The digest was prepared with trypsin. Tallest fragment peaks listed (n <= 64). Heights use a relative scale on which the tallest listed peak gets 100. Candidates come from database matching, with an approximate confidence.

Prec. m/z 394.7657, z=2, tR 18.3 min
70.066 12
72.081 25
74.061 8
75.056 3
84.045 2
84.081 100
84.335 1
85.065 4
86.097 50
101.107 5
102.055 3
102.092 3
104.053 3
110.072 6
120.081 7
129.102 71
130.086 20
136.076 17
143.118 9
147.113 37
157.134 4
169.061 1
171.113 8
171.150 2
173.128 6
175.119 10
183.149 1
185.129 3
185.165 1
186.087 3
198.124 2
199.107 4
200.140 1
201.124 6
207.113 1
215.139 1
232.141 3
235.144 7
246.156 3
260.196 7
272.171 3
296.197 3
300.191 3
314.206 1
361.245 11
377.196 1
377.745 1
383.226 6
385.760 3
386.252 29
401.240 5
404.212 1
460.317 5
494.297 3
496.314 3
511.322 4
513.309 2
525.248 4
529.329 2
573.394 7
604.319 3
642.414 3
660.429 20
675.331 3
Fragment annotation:
84.08 → imm K-NH3
129.10 → y1-H2O
86.10 → imm L/I
147.11 → y1
386.25 → precursor-NH3^2
72.08 → imm V
660.43 → y6
130.09 → y1-NH3
361.25 → y3
74.06 → imm T
260.20 → y2
573.39 → y5
101.11 → a1
401.24 → int(SLVT)
460.32 → y4
199.11 → b2-NH3
511.32 → b5-H2O
385.76 → precursor-H2O^2
300.19 → int(SLV)
642.41 → b6
296.20 → int(LVT-H2O)
198.12 → b2-H2O
529.33 → b5
314.21 → int(LVT)
Potential peptides:
#1 KSLVTIK (near certain)
Chemical formula: C36H69N9O10
Monoisotopic mass: 787.5167 Da
Mass error: +0.1 ppm
Matched intensity: 72%
Backbone bonds with an ion: 6 of 6
Observed mass: 787.517 Da
Order not fixed by the main ion series: none